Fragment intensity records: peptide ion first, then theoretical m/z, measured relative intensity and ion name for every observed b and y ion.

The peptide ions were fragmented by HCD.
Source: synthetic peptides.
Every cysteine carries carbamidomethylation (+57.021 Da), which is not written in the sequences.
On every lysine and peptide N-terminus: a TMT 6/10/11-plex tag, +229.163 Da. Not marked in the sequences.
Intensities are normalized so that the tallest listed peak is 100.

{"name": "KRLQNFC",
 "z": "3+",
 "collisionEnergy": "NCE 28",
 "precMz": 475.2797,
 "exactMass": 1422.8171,
 "mass": [179.05, 294.22, 326.12, 372.27, 428.81, 440.16, 492.84, 549.86, 623.40],
 "RelativeIntensity": [100, 4, 21, 9, 7, 2, 13, 45, 40],
 "ann": ["y1", "b1 2+", "y2", "b2 2+", "b3 2+", "y3", "b4 2+", "b5 2+", "b6 2+"]}

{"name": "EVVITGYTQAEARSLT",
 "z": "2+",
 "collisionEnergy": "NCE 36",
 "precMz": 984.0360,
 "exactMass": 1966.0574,
 "mass": [359.21, 458.28, 476.28, 547.32, 557.35, 670.43, 676.36, 747.40, 771.48, 824.45, 828.50, 867.96, 875.46, 924.51, 976.51, 991.57, 1092.61, 1139.57, 1196.59, 1220.67, 1291.71, 1297.64, 1410.72, 1420.75, 1491.79, 1509.79, 1608.86],
 "RelativeIntensity": [88, 91, 4, 38, 100, 56, 4, 7, 27, 20, 21, 12, 7, 20, 14, 18, 11, 11, 41, 8, 8, 69, 50, 12, 5, 39, 25],
 "ann": ["b1", "b2", "y4", "y5", "b3", "b4", "y6", "y7", "b5", "b13 2+", "b6", "b14 2+", "y8", "b15 2+", "y9", "b7", "b8", "y10", "y11", "b9", "b10", "y12", "y13", "b11", "b12", "y14", "y15"]}

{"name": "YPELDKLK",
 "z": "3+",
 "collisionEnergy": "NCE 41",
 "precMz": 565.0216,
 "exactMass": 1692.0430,
 "mass": [376.28, 393.23, 423.81, 481.33, 489.36, 490.29, 537.87, 602.39, 602.85, 619.33, 650.92, 659.39, 846.62, 847.44, 961.64, 1074.73, 1203.77, 1300.82],
 "RelativeIntensity": [42, 73, 59, 5, 24, 3, 19, 7, 6, 16, 100, 2, 6, 25, 5, 3, 3, 4],
 "ann": ["y1", "b1", "y3 2+", "y4 2+", "y2", "b2", "y5 2+", "y6 2+", "b6 2+", "b3", "y7 2+", "b7 2+", "y3", "b5", "y4", "y5", "y6", "y7"]}

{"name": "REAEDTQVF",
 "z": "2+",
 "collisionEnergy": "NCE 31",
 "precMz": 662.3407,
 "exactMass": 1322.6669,
 "mass": [166.09, 265.15, 358.20, 386.27, 415.71, 466.24, 494.26, 515.31, 530.27, 579.80, 715.39, 830.42, 931.47, 1059.53, 1158.60],
 "RelativeIntensity": [7, 6, 3, 1, 46, 6, 4, 1, 100, 44, 2, 11, 7, 28, 3],
 "ann": ["y1", "y2", "b4 2+", "b1", "b5 2+", "b6 2+", "y4", "b2", "b7 2+", "b8 2+", "b4", "b5", "b6", "b7", "b8"]}

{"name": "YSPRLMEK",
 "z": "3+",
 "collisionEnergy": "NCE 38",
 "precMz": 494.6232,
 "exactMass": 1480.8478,
 "mass": [253.16, 318.68, 367.21, 376.28, 393.23, 423.76, 453.28, 480.27, 489.28, 501.80, 505.32, 545.32, 553.80, 636.36, 749.44],
 "RelativeIntensity": [2, 5, 55, 72, 35, 5, 5, 95, 7, 18, 100, 30, 22, 71, 42],
 "ann": ["y2 2+", "y3 2+", "b4 2+", "y1", "b1", "b5 2+", "y5 2+", "b2", "b6 2+", "y6 2+", "y2", "y7 2+", "b7 2+", "y3", "y4"]}